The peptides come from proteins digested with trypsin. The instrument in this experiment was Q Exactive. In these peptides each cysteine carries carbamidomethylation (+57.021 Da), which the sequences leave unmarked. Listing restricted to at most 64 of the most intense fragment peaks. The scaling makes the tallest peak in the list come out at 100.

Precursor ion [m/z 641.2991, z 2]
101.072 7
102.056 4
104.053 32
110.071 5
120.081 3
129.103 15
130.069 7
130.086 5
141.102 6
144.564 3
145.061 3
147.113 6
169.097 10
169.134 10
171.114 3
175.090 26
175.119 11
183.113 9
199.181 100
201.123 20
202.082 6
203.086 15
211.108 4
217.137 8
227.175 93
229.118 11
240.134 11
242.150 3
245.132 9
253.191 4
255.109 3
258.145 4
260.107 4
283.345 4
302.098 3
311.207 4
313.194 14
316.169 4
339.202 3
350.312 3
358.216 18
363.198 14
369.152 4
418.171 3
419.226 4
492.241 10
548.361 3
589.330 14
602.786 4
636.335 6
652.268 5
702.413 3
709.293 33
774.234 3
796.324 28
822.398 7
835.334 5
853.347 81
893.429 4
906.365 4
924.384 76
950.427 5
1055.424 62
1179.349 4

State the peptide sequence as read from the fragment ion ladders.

Precursor (2+) at m/z 641.2991: neutral mass 1280.584 Da.

y-ion ladder, read starting at the C-terminus, from H2O plus a proton (19.018):
y1 175.119: +156.101 = R
y3 363.198: +188.079 = a gap that could be G + M, or S + T
y4 492.241: +129.043 = E
y5 652.268: +160.027 = C(+57.02)
y6 709.293: +57.025 = G
y7 796.324: +87.031 = S
y8 853.347: +57.023 = G
y9 924.384: +71.037 = A
y10 1055.424: +131.040 = M
Taking the last y ion from MH+ leaves 226.17 = a mass that would fit L/I + L/I

With a proton (1.007) as the starting point, the b ladder from the N-terminus reads:
b2 227.175: +226.168 = a mass that would fit L/I + L/I
b3 358.216: +131.041 = M

Together the steps give (226.168 Da)MAGSGCE(188.079 Da)R, with each open stretch written as its mass.

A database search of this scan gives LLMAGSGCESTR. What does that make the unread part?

LL accounts for the 226.168 gap (calc. 226.168).
ST accounts for the 188.079 gap (calc. 188.080).
Peptide mass: 1280.585 Da (calculated).

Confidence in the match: secure, 99%
Peaks accounted for: 102.056 -> immonium E, 104.053 -> immonium M, 145.061 -> int(GS), 175.090 -> int(MA-CO), 175.119 -> y1, 199.181 -> a2, 202.082 -> int(GSG), 203.086 -> int(MA), 217.137 -> int(LM-CO), 227.175 -> b2, 245.132 -> int(LM), 260.107 -> int(MAG), 316.169 -> int(LMA), 358.216 -> b3, 363.198 -> y3, 418.171 -> y8-H2O(2+), 492.241 -> y4, 652.268 -> y5, 709.293 -> y6, 796.324 -> y7, 835.334 -> y8-H2O, 853.347 -> y8, 906.365 -> y9-H2O, 924.384 -> y9, 1055.424 -> y10